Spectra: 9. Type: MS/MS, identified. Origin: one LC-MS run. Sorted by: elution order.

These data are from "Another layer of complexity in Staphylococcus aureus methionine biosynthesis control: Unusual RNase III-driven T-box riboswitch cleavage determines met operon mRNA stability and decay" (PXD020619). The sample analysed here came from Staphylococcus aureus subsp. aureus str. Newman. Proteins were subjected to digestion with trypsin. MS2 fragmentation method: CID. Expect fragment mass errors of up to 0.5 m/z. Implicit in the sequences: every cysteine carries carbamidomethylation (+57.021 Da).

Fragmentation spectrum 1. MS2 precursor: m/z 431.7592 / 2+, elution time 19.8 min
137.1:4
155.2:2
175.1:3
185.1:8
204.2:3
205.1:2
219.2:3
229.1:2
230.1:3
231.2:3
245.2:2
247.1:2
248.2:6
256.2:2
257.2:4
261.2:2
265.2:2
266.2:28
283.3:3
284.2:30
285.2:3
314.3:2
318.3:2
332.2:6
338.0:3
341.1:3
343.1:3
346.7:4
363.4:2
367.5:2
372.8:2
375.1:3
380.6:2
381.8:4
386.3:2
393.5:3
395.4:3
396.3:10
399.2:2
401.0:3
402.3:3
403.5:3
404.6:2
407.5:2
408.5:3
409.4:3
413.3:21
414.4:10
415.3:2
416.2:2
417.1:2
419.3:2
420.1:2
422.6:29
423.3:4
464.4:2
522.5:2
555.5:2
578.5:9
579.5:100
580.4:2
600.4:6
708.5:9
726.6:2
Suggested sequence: R(+10.01)LIADEK(+8.01)
Estimated confidence: 0.95
Identified fragments: 155.2 y1, 284.2 y2, 399.2 y3, 393.5 b3, 464.4 b4, 579.5 b5, 708.5 b6, 266.2 y2-H2O, 422.6 p-H2O^2+, 580.4 b5 isotope

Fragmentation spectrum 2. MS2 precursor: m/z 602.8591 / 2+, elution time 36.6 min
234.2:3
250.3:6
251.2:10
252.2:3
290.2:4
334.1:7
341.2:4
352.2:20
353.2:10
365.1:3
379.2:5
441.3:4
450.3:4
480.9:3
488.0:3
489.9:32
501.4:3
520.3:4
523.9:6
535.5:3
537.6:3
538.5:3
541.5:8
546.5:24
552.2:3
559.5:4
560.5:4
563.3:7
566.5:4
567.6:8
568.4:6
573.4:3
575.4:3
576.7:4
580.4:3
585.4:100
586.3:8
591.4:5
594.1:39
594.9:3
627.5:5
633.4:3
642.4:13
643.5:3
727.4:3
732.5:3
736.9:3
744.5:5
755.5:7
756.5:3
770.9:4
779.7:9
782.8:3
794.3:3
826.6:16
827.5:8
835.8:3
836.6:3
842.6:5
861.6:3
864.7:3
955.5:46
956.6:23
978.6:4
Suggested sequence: IK(+8.01)EAISTIGEK(+8.01)
Estimated confidence: 0.99
Identified fragments: 341.2 y3, 642.4 y6, 755.5 y7, 826.6 y8, 955.5 y9, 546.5 y10^2+, 250.3 b2, 379.2 b3, 450.3 b4, 563.3 b5, 864.7 b8, 633.4 b6-NH3, 836.6 a8, 594.1 p-H2O^2+, 643.5 y6 isotope, 756.5 y7 isotope, 827.5 y8 isotope, 956.6 y9 isotope

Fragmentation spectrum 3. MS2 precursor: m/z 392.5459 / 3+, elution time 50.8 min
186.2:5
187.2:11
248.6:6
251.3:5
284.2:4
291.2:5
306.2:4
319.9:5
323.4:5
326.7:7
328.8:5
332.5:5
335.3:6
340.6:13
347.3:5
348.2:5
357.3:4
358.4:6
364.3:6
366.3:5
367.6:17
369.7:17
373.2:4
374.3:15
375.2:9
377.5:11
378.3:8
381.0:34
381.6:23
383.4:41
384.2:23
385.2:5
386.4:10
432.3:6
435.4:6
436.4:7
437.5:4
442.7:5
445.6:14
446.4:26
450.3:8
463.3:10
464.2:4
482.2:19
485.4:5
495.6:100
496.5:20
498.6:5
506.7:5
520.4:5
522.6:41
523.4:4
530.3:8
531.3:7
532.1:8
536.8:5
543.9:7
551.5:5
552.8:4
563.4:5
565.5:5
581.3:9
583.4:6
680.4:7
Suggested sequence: HAPCDVLVVR(+10.01)
Estimated confidence: 0.95
Identified fragments: 284.2 y2, 383.4 y3, 306.2 b3, 581.3 b5, 680.4 b6, 340.6 b6^2+

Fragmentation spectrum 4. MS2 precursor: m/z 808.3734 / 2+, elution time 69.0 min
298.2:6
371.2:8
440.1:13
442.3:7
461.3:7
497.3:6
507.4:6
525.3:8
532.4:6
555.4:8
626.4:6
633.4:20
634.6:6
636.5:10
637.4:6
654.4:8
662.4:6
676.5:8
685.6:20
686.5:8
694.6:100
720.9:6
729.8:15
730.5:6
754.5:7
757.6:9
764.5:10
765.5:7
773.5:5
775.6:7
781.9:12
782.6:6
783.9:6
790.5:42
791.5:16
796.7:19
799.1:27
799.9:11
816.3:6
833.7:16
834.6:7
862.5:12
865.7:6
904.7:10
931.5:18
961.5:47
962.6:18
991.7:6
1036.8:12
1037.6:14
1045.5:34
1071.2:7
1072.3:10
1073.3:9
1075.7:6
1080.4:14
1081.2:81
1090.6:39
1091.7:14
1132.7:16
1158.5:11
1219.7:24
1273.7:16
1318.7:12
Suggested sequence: EGGVDLNDCTLASEK(+8.01)
Estimated confidence: 0.99
Identified fragments: 371.2 y3, 442.3 y4, 555.4 y5, 816.3 y7, 931.5 y8, 1045.5 y9, 1158.5 y10, 1273.7 y11, 685.6 b7, 440.1 b5-H2O, 686.5 b7 isotope

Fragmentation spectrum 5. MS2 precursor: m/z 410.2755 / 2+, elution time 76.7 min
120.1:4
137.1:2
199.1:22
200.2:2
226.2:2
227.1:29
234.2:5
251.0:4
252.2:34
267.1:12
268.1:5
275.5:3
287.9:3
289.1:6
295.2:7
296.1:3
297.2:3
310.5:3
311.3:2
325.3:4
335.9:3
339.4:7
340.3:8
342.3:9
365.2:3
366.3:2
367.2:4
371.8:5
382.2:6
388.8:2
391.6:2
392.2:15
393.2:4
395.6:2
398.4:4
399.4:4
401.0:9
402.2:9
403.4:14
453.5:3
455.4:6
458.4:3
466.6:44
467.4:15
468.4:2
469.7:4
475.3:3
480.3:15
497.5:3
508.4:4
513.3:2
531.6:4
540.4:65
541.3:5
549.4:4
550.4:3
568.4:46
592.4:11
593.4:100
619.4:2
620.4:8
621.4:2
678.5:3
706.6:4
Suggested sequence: LLLIDPK(+8.01)
Estimated confidence: 0.99
Identified fragments: 252.2 y2, 367.2 y3, 480.3 y4, 593.4 y5, 227.1 b2, 340.3 b3, 568.4 b5, 137.1 y1-H2O, 234.2 y2-H2O, 199.1 a2, 540.4 a5

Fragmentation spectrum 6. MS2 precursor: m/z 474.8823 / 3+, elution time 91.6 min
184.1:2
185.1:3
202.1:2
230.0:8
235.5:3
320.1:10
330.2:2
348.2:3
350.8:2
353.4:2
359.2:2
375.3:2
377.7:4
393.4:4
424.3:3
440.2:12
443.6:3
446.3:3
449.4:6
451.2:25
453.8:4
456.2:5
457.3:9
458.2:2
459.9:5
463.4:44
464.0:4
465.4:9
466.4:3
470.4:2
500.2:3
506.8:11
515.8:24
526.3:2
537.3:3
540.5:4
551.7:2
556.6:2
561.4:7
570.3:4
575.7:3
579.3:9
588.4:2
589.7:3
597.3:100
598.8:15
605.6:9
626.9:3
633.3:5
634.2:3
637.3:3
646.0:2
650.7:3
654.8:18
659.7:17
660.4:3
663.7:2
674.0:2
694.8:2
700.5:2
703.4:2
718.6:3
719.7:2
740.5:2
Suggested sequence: NDYEFDLGHFR(+10.01)
Estimated confidence: 0.99
Identified fragments: 185.1 y1, 526.3 y4, 320.1 y5^2+, 515.8 y8^2+, 597.3 y9^2+, 654.8 y10^2+, 230.0 b2, 506.8 y8-H2O^2+, 440.2 b7-H2O^2+, 451.2 y7^2+ or y3-H2O

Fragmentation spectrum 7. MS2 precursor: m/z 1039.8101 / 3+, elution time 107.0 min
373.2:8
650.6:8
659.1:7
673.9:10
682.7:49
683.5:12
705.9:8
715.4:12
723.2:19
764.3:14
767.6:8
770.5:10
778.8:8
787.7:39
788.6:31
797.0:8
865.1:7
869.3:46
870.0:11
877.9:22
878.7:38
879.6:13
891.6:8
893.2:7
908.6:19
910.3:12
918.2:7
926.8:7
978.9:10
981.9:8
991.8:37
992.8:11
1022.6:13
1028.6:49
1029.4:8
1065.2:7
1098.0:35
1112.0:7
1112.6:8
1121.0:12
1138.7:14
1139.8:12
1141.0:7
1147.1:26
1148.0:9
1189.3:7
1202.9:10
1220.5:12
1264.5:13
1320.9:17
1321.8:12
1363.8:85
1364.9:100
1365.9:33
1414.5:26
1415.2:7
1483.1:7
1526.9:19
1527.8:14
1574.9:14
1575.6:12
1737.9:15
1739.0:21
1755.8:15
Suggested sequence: QYGENSFVGHSQQEYPQFLYENVMSK(+8.01)
Estimated confidence: 0.90
Identified fragments: 373.2 y3, 715.4 y6, 878.7 y7, 991.8 y8, 1138.7 y9, 1363.8 y11, 682.7 y11^2+, 1526.9 y12, 764.3 y12^2+, 1220.5 y20^2+, 1320.9 y22^2+, 877.9 b15^2+, 926.8 b16^2+, 908.6 b8-NH3, 723.2 b13-H2O^2+, 787.7 b14-H2O^2+, 879.6 y7 isotope, 992.8 y8 isotope, 1139.8 y9 isotope, 1527.8 y12 isotope

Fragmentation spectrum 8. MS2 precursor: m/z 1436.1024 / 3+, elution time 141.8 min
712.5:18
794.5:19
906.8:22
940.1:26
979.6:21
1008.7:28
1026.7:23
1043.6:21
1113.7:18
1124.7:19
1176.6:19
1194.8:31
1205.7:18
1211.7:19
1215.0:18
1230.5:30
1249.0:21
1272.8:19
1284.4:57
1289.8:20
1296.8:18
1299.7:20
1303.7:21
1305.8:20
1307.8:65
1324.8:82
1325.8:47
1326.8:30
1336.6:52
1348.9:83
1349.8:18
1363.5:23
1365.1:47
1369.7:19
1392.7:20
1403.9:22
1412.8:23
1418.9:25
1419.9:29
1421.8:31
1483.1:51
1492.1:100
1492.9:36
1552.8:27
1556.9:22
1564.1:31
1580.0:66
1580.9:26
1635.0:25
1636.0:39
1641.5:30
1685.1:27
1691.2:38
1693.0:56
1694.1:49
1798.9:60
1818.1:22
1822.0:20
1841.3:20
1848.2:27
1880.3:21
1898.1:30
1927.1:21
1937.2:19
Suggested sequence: TVQEAK(+8.01)DFVNALPTLPDSK(+8.01)EVESVICAPAIQLDALTTAVK(+8.01)
Estimated confidence: 0.90
Identified fragments: 1348.9 y13, 1419.9 y14, 1580.0 y15, 1693.0 y16, 940.1 y18^2+, 1230.5 y23^2+, 1336.6 y25^2+, 1392.7 y26^2+, 1492.1 y28^2+, 1176.6 y33^3+, 1369.7 y38^3+, 1026.7 b9, 1211.7 b11, 1324.8 b12, 1421.8 b13, 1636.0 b15, 1307.8 b24^2+, 1564.1 b29^2+, 1798.9 b33^2+, 1205.7 b22-H2O^2+, 1215.0 b22^2+ or y34^3+, 1325.8 b12 isotope, 1349.8 y13 isotope, 1580.9 y15 isotope, 1694.1 y16 isotope

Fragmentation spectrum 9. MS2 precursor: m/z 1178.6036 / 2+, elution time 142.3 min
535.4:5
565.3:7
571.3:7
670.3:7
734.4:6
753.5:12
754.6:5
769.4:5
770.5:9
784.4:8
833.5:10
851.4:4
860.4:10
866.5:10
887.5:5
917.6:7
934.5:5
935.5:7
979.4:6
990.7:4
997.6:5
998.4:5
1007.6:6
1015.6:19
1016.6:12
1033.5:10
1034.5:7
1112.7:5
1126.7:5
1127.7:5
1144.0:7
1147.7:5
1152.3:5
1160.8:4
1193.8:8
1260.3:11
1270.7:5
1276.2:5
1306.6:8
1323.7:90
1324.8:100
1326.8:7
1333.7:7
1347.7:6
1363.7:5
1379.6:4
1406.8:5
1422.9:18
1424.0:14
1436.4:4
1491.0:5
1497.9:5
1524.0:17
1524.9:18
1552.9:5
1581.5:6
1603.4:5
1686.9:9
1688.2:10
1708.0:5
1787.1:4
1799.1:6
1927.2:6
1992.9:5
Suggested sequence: VGGELDVYTVPELEEVLTPMR(+10.01)
Estimated confidence: 0.90
Identified fragments: 1323.7 y11, 1422.9 y12, 1524.0 y13, 1686.9 y14, 1007.6 y17^2+, 571.3 b6, 670.3 b7, 833.5 b8, 934.5 b9, 1033.5 b10, 1306.6 y11-NH3, 753.5 y13-H2O^2+, 1015.6 b10-H2O, 1112.7 b11-H2O, 1016.6 b10-H2O isotope, 1034.5 b10 isotope, 1424.0 y12 isotope, 1524.9 y13 isotope